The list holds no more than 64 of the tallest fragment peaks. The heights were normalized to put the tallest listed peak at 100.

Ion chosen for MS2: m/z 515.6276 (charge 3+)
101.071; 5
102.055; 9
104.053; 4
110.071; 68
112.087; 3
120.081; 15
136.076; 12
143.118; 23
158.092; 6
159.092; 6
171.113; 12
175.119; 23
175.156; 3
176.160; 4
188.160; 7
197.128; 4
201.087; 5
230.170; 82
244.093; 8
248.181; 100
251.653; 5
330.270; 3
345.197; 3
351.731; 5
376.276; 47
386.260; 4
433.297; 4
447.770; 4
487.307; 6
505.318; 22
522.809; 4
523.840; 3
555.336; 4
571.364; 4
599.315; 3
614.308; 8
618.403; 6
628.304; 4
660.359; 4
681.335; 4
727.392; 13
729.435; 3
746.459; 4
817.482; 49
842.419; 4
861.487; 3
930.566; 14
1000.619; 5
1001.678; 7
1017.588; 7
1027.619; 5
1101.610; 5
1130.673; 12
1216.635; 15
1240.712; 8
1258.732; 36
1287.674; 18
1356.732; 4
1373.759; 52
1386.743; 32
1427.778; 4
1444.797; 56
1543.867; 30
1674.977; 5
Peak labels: no assignments
Likeliest peptide: unassigned

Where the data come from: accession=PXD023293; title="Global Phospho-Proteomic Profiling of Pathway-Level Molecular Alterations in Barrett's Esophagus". Derived from Homo sapiens. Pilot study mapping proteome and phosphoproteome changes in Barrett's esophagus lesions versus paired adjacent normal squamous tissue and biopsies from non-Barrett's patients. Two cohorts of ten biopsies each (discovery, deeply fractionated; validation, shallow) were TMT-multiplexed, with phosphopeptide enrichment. Recorded for this sample: material: esophageal biopsy; multiplexed: Barrett's esophagus, paired adjacent normal and non-Barrett's control biopsies. For digestion, trypsin was used. Recorded on Q Exactive HF-X. These are deconvoluted peaks, so an ion of higher charge, the precursor included, can appear at its 1+ m/z.